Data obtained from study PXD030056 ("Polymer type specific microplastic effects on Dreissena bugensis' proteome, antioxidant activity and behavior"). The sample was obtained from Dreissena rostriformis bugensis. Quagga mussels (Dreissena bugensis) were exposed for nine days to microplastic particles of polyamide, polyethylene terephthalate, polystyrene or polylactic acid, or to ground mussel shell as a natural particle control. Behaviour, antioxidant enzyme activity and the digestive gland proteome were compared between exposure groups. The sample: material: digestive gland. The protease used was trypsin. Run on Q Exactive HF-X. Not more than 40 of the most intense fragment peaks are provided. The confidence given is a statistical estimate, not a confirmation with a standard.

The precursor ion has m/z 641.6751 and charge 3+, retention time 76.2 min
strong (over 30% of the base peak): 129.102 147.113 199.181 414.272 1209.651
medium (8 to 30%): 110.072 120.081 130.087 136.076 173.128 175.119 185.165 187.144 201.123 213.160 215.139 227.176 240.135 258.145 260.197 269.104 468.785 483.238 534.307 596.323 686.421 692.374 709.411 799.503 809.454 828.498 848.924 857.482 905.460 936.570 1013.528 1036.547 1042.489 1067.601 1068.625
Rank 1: ILDDEKPVGFYKIEEK
Conf.: 0.90
Precursor error: -0.1 ppm; Backbone bonds with an ion: 5 of 15; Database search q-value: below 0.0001
Fragment ions: y1 (147.113); y8 (1013.528); y10 (1209.651); y14^2+ (848.924); y15^2+ (905.460); b2 (227.176); y1-H2O (129.102); y1-NH3 (130.087); y2-H2O (258.145); y10-H2O^2+ (596.323); a2 (199.181); internal PVGFYK (692.374); imm. F (120.081); imm. Y (136.076)